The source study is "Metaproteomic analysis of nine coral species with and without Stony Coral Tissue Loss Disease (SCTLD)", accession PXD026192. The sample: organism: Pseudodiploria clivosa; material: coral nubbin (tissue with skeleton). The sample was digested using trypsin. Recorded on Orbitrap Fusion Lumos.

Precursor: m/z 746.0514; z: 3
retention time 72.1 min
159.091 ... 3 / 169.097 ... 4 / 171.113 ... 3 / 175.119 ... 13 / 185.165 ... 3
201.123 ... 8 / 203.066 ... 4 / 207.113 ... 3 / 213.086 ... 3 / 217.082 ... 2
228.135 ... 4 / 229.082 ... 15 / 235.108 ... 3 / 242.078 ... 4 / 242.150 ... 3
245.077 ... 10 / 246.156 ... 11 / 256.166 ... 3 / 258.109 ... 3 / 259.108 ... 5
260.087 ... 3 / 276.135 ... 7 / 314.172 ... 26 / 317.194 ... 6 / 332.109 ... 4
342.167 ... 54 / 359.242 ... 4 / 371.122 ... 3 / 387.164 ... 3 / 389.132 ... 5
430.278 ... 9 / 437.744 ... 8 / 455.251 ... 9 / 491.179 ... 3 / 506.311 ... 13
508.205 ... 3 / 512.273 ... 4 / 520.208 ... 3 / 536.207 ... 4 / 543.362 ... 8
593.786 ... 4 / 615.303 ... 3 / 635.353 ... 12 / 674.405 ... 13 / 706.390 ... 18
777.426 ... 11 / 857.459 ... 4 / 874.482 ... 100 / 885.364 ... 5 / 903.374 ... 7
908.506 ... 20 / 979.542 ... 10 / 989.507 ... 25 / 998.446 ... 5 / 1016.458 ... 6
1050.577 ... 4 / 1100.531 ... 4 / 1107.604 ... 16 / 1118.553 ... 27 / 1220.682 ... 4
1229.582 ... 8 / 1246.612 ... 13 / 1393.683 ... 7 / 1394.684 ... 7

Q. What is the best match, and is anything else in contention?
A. AAINSDEDSILGAAYAMLIAAR - very high

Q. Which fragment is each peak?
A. [(908.506, "y8"), (1107.604, "y11"), (674.405, "y6"), (175.119, "y1"), (246.156, "y2"), (979.542, "y9"), (430.278, "y4"), (543.362, "y5"), (903.374, "b9"), (317.194, "y3"), (1016.458, "b10"), (885.364, "b9-H2O"), (998.446, "b10-H2O"), (1220.682, "y12"), (1050.577, "y10"), (332.109, "internal SDE"), (242.150, "internal LGA"), (256.166, "b3")]

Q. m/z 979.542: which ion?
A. The peak at m/z 979.542 belongs to y9, i.e. the last 9 residues (AYAMLIAAR), charge 1+.

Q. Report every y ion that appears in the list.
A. y1, y2, y3, y4, y5, y6, y8, y9, y10, y11 and y12.

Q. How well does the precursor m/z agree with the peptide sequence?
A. The mass error is +5.3 ppm, as the calculated m/z is 746.0475.

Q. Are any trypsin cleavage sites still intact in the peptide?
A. It has none.